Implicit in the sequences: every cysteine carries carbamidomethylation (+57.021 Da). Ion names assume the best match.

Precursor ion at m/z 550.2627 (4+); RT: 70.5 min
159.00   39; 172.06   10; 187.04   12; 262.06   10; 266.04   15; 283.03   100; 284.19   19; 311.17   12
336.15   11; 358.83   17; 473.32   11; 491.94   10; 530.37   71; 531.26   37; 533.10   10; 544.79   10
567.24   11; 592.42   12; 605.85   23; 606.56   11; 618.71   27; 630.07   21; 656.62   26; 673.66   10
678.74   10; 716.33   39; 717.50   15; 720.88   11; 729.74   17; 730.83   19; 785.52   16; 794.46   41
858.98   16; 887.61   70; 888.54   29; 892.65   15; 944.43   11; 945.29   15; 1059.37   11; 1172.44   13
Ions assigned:
* 473.32 = y4
* 530.37 = y5
* 266.04 = y5²⁺
* 716.33 = y6
* 605.85 = y10²⁺
* 656.62 = y11²⁺
* 729.74 = y12²⁺
* 794.46 = y13²⁺
* 858.98 = y14²⁺
* 887.61 = y15²⁺
* 944.43 = y16²⁺
* 630.07 = y16³⁺
* 311.17 = b2
* 720.88 = y12-H2O²⁺
* 785.52 = y13-H2O²⁺
* 283.03 = a2
* 358.83 = y9³⁺ or y6²⁺
* 159.00 = imm W
* 717.50 = y6 iso1
Sequence: YFNGEEFTHDEIWGGLRK
Probability correct: 0.99
Intensity explained: 65%; Cleavages seen: 10 of 17; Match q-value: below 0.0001; Source protein: Translation elongation factor G (HMPREF0389_01086, D6GQW0); Organism: Filifactor alocis

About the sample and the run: In terms of species, the sample is from Filifactor alocis. Experimental condition: material: cells; medium: fastidious anaerobe agar; time: 3 days; extract: tryptic digest (PreOmics iST). Proteins were digested with trypsin. The fragmentation method was HCD, and the measurements were made on Orbitrap Fusion. MS2 resolution: low (0.5 m/z tolerance).